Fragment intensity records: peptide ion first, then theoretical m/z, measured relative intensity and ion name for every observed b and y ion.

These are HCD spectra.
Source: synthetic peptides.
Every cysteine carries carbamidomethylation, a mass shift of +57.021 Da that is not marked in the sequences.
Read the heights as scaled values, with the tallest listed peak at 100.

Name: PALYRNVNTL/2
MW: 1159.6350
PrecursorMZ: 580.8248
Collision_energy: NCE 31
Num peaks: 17
132.1019 16 y(1)
169.0972 94 b(2)
233.1496 39 y(2)
282.1812 21 b(3)
358.1979 15 b(6)^2
407.7321 21 b(7)^2
464.7536 55 b(8)^2
515.2775 19 b(9)^2
601.3456 8 b(5)
715.3886 19 b(6)
716.4050 12 y(6)
814.4570 37 b(7)
879.4683 61 y(7)
928.4999 71 b(8)
992.5524 100 y(8)
1029.5476 9 b(9)
1063.5895 73 y(9)

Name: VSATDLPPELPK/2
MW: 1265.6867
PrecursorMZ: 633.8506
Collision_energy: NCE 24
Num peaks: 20
187.1077 9 b(2)
244.1656 12 y(2)
258.1448 2 b(3)
357.2496 4 y(3)
359.1925 7 b(4)
474.2195 11 b(5)
505.2819 2 y(9)^2
540.8004 5 y(10)^2
583.3450 5 y(5)
584.3164 3 y(11)^2
587.3035 21 b(6)
680.3978 100 y(6)
684.3563 1 b(7)
793.4818 16 y(7)
908.5088 18 y(8)
910.4517 2 b(9)
1009.5565 15 y(9)
1023.5357 4 b(10)
1080.5935 10 y(10)
1167.6256 4 y(11)

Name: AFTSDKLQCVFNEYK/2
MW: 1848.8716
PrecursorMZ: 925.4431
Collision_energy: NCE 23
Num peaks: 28
147.1128 18 y(1)
219.1128 17 b(2)
310.1761 83 y(2)
320.1605 18 b(3)
439.2187 20 y(3)
522.2195 28 b(5)
553.2617 39 y(4)
650.3144 29 b(6)
664.8370 52 y(10)^2
700.3301 64 y(5)
722.3505 13 y(11)^2
763.3985 67 b(7)
765.8665 41 y(12)^2
770.8586 48 b(13)^2
799.3985 22 y(6)
816.3903 100 y(13)^2
852.3903 17 b(14)^2
889.9246 17 y(14)^2
891.4570 68 b(8)
959.4291 69 y(7)
1051.4877 16 b(9)
1087.4877 66 y(8)
1150.5562 33 b(10)
1200.5718 66 y(9)
1297.6245 27 b(11)
1328.6667 23 y(10)
1411.6675 14 b(12)
1540.7101 31 b(13)

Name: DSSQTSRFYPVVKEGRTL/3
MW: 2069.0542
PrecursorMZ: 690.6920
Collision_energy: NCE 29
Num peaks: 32
132.1019 4 y(1)
203.0663 15 b(2)
233.1496 2 y(2)
352.2085 29 y(6)^2
381.6725 12 b(7)^2
389.2507 1 y(3)
401.7427 24 y(7)^2
418.1569 2 b(4)
446.2722 35 y(4)
455.2067 10 b(8)^2
499.8033 57 y(9)^2
536.7383 17 b(9)^2
575.3148 84 y(5)
581.3350 7 y(10)^2
585.2647 35 b(10)^2
634.7990 11 b(11)^2
654.8691 2 y(11)^2
684.3331 3 b(12)^2
703.4097 100 y(6)
762.3376 14 b(7)
776.4357 12 y(13)^2
802.4781 87 y(7)
812.9019 7 b(14)^2
826.9596 30 y(14)^2
890.9888 12 y(15)^2
901.5466 19 y(8)
909.4061 35 b(8)
934.5049 20 y(16)^2
998.5993 46 y(9)
1072.4694 53 b(9)
1268.5906 16 b(11)
1367.6591 6 b(12)

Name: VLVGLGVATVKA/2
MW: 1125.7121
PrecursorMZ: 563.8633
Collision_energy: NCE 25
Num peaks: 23
213.1598 73 b(2)
218.1499 9 y(2)
312.2282 14 b(3)
317.2183 3 y(3)
369.2496 10 b(4)
379.7422 2 y(8)^2
418.2660 6 y(4)
457.7871 24 y(10)^2
482.3337 10 b(5)
489.3031 9 y(5)
514.3292 6 y(11)^2
519.3395 2 b(11)^2
539.3552 4 b(6)
588.3715 5 y(6)
638.4236 4 b(7)
645.3930 42 y(7)
709.4607 3 b(8)
758.4771 11 y(8)
810.5084 2 b(9)
815.4985 73 y(9)
909.5768 2 b(10)
914.5670 100 y(10)
1027.6510 7 y(11)

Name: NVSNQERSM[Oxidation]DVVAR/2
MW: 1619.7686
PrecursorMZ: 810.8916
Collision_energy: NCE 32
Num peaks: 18
175.1190 33 y(1)
214.1186 13 b(2)
246.1561 8 y(2)
301.1506 2 b(3)
345.2245 7 y(3)
444.2929 100 y(4)
475.2478 11 y(8)^2
543.2521 2 b(5)
559.3198 5 y(5)
589.2488 2 b(10)^2
638.7830 2 b(11)^2
793.3873 10 y(7)
828.3959 5 b(7)
1062.4633 2 b(9)
1177.4902 29 b(10)
1276.5586 3 b(11)
1375.6271 2 b(12)
1446.6642 6 b(13)

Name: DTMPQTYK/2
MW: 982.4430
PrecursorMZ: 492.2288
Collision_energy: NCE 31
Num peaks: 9
147.1128 3 y(1)
217.0819 23 b(2)
310.1761 3 y(2)
318.6712 11 y(5)^2
384.1915 6 y(6)^2
411.2238 12 y(3)
539.2824 4 y(4)
636.3351 100 y(5)
767.3756 26 y(6)

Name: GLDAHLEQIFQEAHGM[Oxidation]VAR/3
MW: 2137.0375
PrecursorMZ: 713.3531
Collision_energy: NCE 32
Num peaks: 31
171.1128 24 b(2)
175.1190 43 y(1)
286.1397 48 b(3)
343.6738 46 y(6)^2
345.2245 7 y(3)
357.1768 7 b(4)
379.1923 28 y(7)^2
494.2358 67 b(5)
507.7429 7 y(9)^2
549.2814 74 y(5)
562.7904 6 b(10)^2
581.2771 39 y(10)^2
607.3198 57 b(6)
626.8196 9 b(11)^2
637.8192 7 y(11)^2
686.3403 89 y(6)
691.3409 7 b(12)^2
736.3624 33 b(7)
757.3774 48 y(7)
766.3698 37 y(13)^2
822.9117 43 y(14)^2
823.8997 9 b(15)^2
864.4210 93 b(8)
886.4200 30 y(8)
891.4412 31 y(15)^2
977.5051 100 b(9)
984.4733 11 y(17)^2
1014.4785 24 y(9)
1124.5735 31 b(10)
1161.5470 24 y(10)
1452.7118 9 b(13)

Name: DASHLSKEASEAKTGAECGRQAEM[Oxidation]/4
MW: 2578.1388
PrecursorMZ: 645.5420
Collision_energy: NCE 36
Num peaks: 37
166.0532 100 y(1)
187.0713 25 b(2)
274.1034 4 b(3)
295.0958 7 y(2)
366.1329 3 y(3)
370.1903 2 b(7)^2
411.1623 42 b(4)
434.1760 2 y(7)^2
434.7116 15 b(8)^2
470.2302 13 b(9)^2
513.7462 3 b(10)^2
524.2463 33 b(5)
571.6077 3 b(17)^3
578.2675 5 b(11)^2
611.2784 26 b(6)
656.9632 2 y(18)^3
677.2979 5 y(12)^2
677.8335 9 b(13)^2
695.9921 2 b(20)^3
707.3141 17 y(6)
712.8165 7 y(13)^2
728.3574 5 b(14)^2
738.6783 7 b(21)^3
739.3734 11 b(7)
756.8681 4 b(15)^2
762.3574 11 b(22)^3
792.3867 5 b(16)^2
805.3715 17 b(23)^3
820.8538 9 y(15)^2
856.3723 8 y(16)^2
867.3447 13 y(7)
939.4531 4 b(9)
1028.4572 2 y(19)^2
1124.4459 6 y(10)
1155.5277 3 b(11)
1225.4937 6 y(11)
1226.5648 6 b(12)

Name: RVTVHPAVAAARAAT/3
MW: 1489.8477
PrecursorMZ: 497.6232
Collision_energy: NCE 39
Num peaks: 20
120.0655 4 y(1)
256.1768 2 b(2)
297.1795 47 b(5)^2
345.7059 15 b(6)^2
357.2245 10 b(3)
381.2245 25 b(7)^2
418.2408 2 y(4)
430.7587 5 b(8)^2
449.7589 2 y(10)^2
456.2929 62 b(4)
466.2773 4 b(9)^2
489.2780 8 y(5)
501.7958 2 b(10)^2
560.3151 25 y(6)
593.3518 100 b(5)
631.3522 61 y(7)
686.4020 1 b(14)^2
730.4206 50 y(8)
801.4577 32 y(9)
898.5105 17 y(10)

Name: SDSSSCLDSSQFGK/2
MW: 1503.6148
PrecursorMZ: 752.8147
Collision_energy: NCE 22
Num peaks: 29
147.1128 6 y(1)
203.0663 25 b(2)
204.1343 45 y(2)
290.0983 25 b(3)
351.2027 44 y(3)
377.1303 11 b(4)
464.1623 12 b(5)
479.2613 13 y(4)
521.2371 6 y(9)^2
564.7531 15 y(10)^2
566.2933 25 y(5)
608.2692 13 y(11)^2
624.1930 14 b(6)
651.7852 68 y(12)^2
653.3253 44 y(6)
709.2986 8 y(13)^2
737.2770 20 b(7)
768.3522 100 y(7)
852.3040 20 b(8)
881.4363 65 y(8)
939.3360 7 b(9)
1026.3680 4 b(10)
1041.4669 70 y(9)
1128.4990 68 y(10)
1154.4266 11 b(11)
1215.5310 31 y(11)
1301.4950 19 b(12)
1302.5631 18 y(12)
1358.5165 4 b(13)